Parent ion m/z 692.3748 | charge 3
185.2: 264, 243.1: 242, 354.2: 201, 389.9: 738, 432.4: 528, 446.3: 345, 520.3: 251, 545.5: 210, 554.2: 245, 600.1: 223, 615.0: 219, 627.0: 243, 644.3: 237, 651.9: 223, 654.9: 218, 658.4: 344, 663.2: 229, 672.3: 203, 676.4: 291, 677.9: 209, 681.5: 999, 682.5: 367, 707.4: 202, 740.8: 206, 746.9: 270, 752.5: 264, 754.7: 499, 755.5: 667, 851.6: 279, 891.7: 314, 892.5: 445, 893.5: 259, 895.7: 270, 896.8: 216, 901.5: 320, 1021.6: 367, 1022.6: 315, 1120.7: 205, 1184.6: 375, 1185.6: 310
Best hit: LDLKPNPLYEDTGM[Oxidation]VLLK
Match confidence: strong, 90%
Mods: oxidation on M14; Molecular formula: C94H155N21O29S; Calculated mass: 2074.1020 Da; Mass error: +0.3 ppm; Share of listed intensity explained: 46%; Backbone bonds with an ion: 8 of 17; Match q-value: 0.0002; Observed mass: 2074.103 Da
Fragment matches: y6 (676.4) | y8 (892.5) | y9 (1021.6) | y10 (1184.6) | y13(2+) (754.7) | y17(3+) (654.9) | b6 (681.5) | b7(2+) (389.9) | b8 (891.7) | b8(2+) (446.3) | y6-18 (658.4) | b6+i (682.5) | y8+i (893.5) | y10+i (1185.6)

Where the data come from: Conditions of this sample: organism: Ruminiclostridium cellulolyticum + Desulfovibrio vulgaris + Methanospirillum hungatei + Methanosaeta concilii; strain: H10 + Hildenborough + JF-1 + GP6; material: cells (quad-culture cell pellet); medium: modified VM medium with 10 g/L cellulose. The proteins were cleaved with trypsin. Data were collected with HCD fragmentation on LTQ Orbitrap Elite. Expect fragment mass errors of up to 0.5 m/z.